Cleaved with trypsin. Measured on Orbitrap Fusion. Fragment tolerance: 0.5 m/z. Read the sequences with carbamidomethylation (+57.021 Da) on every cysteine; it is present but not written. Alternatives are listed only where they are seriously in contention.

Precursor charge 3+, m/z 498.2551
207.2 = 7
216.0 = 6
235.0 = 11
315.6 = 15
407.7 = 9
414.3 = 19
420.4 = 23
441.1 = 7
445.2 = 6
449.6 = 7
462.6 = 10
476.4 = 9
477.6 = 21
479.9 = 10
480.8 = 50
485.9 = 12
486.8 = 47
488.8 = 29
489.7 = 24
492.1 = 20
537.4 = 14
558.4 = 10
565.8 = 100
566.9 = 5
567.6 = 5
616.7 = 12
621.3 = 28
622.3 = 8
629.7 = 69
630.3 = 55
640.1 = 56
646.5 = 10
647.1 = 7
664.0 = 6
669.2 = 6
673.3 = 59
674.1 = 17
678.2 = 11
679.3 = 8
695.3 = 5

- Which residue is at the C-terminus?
  R, that is, arginine.

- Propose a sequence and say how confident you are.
    FSQGLSQDPTTRR (confidence 0.99)

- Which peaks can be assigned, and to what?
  [(207.2, "a2"), (235.0, "b2"), (315.6, "y5 2+"), (414.3, "y3-H2O or y11-H2O 3+"), (420.4, "y11 3+ or b4"), (480.8, "y8 2+ or b9 2+"), (537.4, "y9 2+"), (565.8, "y10 2+"), (629.7, "y11 2+"), (630.3, "y5"), (673.3, "y12 2+")]

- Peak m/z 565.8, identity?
  Peak at m/z 565.8, assigned y10 2+: the last 10 residues (GLSQDPTTRR), charge 2+.

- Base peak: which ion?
  Peak m/z 565.8 -> y10 2+: the last 10 residues (GLSQDPTTRR), charge 2+.